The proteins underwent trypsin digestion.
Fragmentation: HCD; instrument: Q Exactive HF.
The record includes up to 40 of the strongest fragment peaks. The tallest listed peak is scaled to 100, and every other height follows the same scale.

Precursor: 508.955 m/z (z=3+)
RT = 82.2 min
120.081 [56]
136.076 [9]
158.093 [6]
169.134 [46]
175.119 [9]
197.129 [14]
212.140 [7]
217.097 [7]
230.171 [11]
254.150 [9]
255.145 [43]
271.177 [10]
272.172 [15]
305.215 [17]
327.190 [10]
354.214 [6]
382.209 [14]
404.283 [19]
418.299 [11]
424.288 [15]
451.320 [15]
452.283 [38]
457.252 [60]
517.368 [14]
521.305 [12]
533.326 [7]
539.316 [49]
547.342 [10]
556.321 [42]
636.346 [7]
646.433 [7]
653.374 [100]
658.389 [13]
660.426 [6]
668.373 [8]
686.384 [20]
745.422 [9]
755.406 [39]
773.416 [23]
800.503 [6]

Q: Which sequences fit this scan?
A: [TMTpro]-FSFSVPVGQPR [secure, 99%]

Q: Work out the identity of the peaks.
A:
| m/z | ion |
|---|---|
| 120.081 | F immonium |
| 158.093 | y1-NH3 |
| 169.134 | internal VP-CO |
| 175.119 | y1 |
| 197.129 | internal VP |
| 254.150 | internal PVG |
| 255.145 | y2-NH3 |
| 272.172 | y2 |
| 305.215 | tag ion |
| 327.190 | y6^2+ |
| 382.209 | internal PVGQ |
| 424.288 | a1 |
| 452.283 | b1 |
| 457.252 | y4 |
| 521.305 | b2-H2O |
| 539.316 | b2 |
| 556.321 | y5 |
| 636.346 | y6-NH3 |
| 653.374 | y6 |
| 658.389 | a3 |
| 668.373 | b3-H2O |
| 686.384 | b3 |
| 745.422 | a4 |
| 755.406 | b4-H2O |
| 773.416 | b4 |

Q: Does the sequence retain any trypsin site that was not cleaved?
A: No missed cleavages.